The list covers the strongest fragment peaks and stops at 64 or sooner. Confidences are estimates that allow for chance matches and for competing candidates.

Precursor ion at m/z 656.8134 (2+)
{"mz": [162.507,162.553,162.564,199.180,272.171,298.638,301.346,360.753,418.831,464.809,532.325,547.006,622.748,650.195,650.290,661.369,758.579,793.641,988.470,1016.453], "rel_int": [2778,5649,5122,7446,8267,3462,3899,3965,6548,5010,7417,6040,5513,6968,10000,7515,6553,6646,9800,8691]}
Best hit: LLS[Phospho]EEEFLPR [probable]
Mods: phosphorylation on S3
Mass error: +0.8 ppm
Bonds covered: 3 of 9
Neutral mass: 1311.612 Da
Order not fixed by the main ion series: L1-E5, F7-L8, P9-R10
Identified fragments:
mz,ion
272.171,y2
532.325,y4
661.369,y5
988.470,y8-H3PO4
199.180,a2

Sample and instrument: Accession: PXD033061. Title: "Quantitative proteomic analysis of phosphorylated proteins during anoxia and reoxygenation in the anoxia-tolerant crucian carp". The biological source of the sample is Carassius carassius. Brain tissue lysed, acetone-precipitated, reduced, alkylated and trypsin-digested; phosphopeptides enriched on TiO2; nano-LC C18 50 cm, 180 min gradient; Q Exactive data-dependent top-10 HCD, label-free quantitation. Recorded for this sample: material: brain; extract: phosphopeptides (TiO2 enrichment). Proteins were cut into peptides with trypsin. Mass spectrometer used: Q Exactive.